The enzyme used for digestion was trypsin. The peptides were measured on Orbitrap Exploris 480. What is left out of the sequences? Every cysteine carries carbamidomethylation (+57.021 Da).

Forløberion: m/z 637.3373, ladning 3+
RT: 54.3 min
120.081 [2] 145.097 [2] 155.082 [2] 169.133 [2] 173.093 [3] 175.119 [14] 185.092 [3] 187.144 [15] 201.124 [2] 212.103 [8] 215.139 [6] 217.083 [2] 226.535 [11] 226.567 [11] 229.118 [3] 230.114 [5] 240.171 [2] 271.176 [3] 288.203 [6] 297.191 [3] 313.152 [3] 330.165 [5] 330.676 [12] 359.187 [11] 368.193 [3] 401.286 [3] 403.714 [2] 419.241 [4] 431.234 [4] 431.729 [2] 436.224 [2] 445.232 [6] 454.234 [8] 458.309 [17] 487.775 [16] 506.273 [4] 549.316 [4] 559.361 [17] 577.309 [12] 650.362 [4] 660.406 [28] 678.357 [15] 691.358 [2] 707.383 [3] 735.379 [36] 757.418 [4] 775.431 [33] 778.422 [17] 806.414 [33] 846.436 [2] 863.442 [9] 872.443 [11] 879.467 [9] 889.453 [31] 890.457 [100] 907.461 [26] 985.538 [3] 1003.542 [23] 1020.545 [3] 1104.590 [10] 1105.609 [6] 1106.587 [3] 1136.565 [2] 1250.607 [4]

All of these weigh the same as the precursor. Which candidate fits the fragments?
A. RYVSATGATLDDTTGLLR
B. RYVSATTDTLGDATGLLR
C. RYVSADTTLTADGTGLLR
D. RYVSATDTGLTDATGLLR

A, namely RYVSATGATLDDTTGLLR. The number of matched b and y ions is 22 for A, 9 for B, 8 for C and 9 for D.

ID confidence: 99%
Peak annotations: [(175.119, "y1 +R"), (288.203, "y2 +L"), (401.286, "y3 +L"), (458.309, "y4 +G"), (559.361, "y5 +T"), (660.406, "y6 +T"), (775.431, "y7 +D"), (890.457, "y8 +D"), (1003.542, "y9 +L"), (1104.590, "y10 +T"), (419.241, "b3 +RYV"), (506.273, "b4 +S"), (577.309, "b5 +A"), (678.357, "b6 +T"), (735.379, "b7 +G"), (368.193, "b7²⁺"), (806.414, "b8 +A"), (403.714, "b8²⁺"), (907.461, "b9 +T"), (454.234, "b9²⁺"), (1020.545, "b10 +L"), (1250.607, "b12 +DD"), (271.176, "y2-NH3"), (757.418, "y7-H2O"), (872.443, "y8-H2O"), (985.538, "y9-H2O"), (330.676, "b6-H2O²⁺"), (359.187, "b7-H2O²⁺"), (889.453, "b9-H2O"), (445.232, "b9-H2O²⁺"), (549.316, "a5"), (650.362, "a6"), (707.383, "a7"), (778.422, "a8"), (879.467, "a9"), (145.097, "int. AT-CO"), (155.082, "int. AT-H2O"), (173.093, "int. AT"), (187.144, "int. TL-CO"), (201.124, "int. LD-CO"), (212.103, "int. ATG-H2O"), (215.139, "int. TL"), (217.083, "int. DT"), (229.118, "int. LD"), (230.114, "int. ATG"), (330.165, "int. TLD")]